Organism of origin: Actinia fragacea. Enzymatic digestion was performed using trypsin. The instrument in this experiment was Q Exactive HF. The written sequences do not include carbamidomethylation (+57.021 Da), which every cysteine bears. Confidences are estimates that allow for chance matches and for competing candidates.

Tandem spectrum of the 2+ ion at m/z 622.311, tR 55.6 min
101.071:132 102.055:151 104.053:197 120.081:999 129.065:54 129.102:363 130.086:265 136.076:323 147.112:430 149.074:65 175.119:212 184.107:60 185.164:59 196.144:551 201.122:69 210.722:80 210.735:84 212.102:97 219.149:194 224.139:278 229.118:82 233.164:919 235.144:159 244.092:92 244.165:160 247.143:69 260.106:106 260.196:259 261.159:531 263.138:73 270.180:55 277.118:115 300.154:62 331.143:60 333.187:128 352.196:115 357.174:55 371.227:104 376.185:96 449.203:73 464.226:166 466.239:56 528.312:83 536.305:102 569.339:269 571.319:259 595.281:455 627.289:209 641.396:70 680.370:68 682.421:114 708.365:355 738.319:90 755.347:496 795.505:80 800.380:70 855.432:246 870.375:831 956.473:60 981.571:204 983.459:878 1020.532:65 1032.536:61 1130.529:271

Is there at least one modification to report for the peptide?
The answer is no.

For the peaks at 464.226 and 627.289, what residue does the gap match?
The spacing of 163.063 matches tyrosine (Y), whose residue mass is 163.063.

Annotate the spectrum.
y1 175.119; y3 333.187; y4 464.226; y5 627.289; y6 755.347; y7 870.375; y8 983.459; y9 1130.529; b2 261.159; y6-NH3 738.319; a2 233.164; int. ID-CO 201.122; int. ID 229.118; int. DQ 244.092; int. IDQ 357.174; int. FID 376.185; Q immonium 101.071; M immonium 104.053; F immonium 120.081; Y immonium 136.076

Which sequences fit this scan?
IFIDQYMASR (secure)